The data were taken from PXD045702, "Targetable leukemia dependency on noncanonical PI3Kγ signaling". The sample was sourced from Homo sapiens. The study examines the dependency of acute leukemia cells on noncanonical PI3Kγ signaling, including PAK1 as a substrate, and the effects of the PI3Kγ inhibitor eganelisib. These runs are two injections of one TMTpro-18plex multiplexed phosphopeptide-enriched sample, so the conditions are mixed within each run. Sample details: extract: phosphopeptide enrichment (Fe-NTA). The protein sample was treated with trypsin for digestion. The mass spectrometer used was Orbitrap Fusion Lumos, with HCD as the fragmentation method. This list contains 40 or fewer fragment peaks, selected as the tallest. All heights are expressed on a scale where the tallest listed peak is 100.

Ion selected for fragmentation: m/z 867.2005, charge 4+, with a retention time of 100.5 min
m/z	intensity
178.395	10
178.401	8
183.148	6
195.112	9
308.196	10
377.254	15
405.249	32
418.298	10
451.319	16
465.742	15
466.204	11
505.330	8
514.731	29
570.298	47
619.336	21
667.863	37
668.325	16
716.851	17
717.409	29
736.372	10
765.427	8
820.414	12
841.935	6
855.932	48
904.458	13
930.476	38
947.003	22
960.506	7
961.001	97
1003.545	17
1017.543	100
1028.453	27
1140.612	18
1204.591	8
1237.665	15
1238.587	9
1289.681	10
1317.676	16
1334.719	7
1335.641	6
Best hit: (tmtpro)-LSPDPEERPGAEGAPLLPPPLPPPS(ph)PPGSGR
Probability: 0.90
Alternatives: none found
Modifications: a TMTpro tag on the N-terminus and phosphorylation on S25
Chemical formula: C146[13C]7H243N38[15N]2O49P
Error: +1.8 ppm
Intensity explained: 82%
Bond coverage: 13 of 30
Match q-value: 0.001
Protein: Golgi resident protein GCP60 (ACBD3, Q9H3P7)
Protein positions: 19-49
Species: Homo sapiens
Measured neutral mass: 3464.773 Da
Order taken from the database: P3-D4, P5-G13, P20-L21, P23-S25, P26-R31
Ion assignments:
- b17^2, 1017.54
- b16^2, 961.00
- b14^2, 855.93
- y6, 570.30
- y10-H3PO4, 930.48
- y14-H3PO4^2, 667.86
- internal LPPP, 405.25
- b4, 717.41
- y10^2, 514.73
- y10, 1028.45
- y13-H3PO4^2, 619.34
- y12-H3PO4, 1140.61
- y14^2, 716.85
- y13^2, 668.33
- y10-H3PO4^2, 465.74
- y13-H3PO4, 1237.67
- b15^2, 904.46
- b13^2, 820.41
- y9^2, 466.20
- b1, 418.30
- internal LPP, 308.20
- y8-H3PO4, 736.37
- internal PP, 195.11
- y12, 1238.59
- b2, 505.33
- y14-H3PO4, 1334.72
- y13, 1335.64